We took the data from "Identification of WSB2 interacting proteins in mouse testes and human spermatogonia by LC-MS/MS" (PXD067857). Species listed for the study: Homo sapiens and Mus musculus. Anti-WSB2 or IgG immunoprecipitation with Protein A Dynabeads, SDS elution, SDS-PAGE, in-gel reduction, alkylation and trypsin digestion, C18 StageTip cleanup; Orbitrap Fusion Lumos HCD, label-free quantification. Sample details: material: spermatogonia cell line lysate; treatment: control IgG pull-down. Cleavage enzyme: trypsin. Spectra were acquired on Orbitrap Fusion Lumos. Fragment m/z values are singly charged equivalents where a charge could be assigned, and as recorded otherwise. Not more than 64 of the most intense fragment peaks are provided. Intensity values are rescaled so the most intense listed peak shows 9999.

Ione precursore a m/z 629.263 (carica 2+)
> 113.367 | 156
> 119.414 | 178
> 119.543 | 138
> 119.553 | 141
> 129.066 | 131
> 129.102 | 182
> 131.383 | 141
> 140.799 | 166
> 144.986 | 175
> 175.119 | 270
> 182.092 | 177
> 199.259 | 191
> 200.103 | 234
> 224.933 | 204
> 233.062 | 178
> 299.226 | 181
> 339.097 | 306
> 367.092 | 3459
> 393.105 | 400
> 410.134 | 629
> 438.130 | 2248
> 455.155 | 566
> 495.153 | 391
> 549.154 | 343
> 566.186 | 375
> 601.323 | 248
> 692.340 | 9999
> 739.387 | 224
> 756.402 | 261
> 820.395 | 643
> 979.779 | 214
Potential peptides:
1. SC[+47.9847]QAQPTTM[+15.9949]AR (confidence 0.35)
2. another sequence or form (confidence 0.65)
Assigned peaks:
175.119  y1
200.103  internal QA
339.097  a3
367.092  b3
410.134  a4
438.130  b4
566.186  b5
692.340  y6
756.402  y7-CH4SO
820.395  y7